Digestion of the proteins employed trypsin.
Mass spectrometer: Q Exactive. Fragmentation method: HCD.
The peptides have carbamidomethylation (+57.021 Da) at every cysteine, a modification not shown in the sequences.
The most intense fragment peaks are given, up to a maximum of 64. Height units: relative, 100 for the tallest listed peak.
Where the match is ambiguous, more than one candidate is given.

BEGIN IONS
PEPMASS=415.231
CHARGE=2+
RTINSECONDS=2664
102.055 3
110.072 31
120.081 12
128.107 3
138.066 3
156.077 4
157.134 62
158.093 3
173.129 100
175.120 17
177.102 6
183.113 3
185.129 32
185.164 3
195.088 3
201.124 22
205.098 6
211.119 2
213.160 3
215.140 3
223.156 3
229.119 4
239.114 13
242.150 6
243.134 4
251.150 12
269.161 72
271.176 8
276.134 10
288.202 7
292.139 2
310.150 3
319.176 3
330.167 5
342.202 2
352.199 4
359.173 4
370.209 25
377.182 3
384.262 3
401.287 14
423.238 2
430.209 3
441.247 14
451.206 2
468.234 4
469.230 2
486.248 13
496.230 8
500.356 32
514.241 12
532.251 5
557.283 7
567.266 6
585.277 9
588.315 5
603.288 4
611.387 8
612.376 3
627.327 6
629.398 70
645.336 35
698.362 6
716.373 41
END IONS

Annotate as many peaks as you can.
110.072 is immonium H, 120.081 is immonium F, 157.134 is a2, 177.102 is int. GF-CO, 185.129 is b2, 205.098 is int. GF, 211.119 is int. TH-CO, 239.114 is int. TH, 242.150 is b3, 251.150 is y2-H2O, 269.161 is y2, 276.134 is int. AGF, 292.139 is int. ATH-H2O, 310.150 is int. ATH, 352.199 is y3-H2O, 370.209 is y3, 377.182 is int. GFAT, 423.238 is y4-H2O, 441.247 is y4, 588.315 is y5, 627.327 is y6-H2O, 645.336 is y6, 698.362 is b7, 716.373 is y7

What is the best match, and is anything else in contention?
IAGFATHL - 99%

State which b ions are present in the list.
b2, b3 and b7.

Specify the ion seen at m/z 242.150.
m/z 242.150 corresponds to b3, i.e. the first 3 residues (IAG), charge 1+.

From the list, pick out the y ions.
y2, y3, y4, y5, y6 and y7.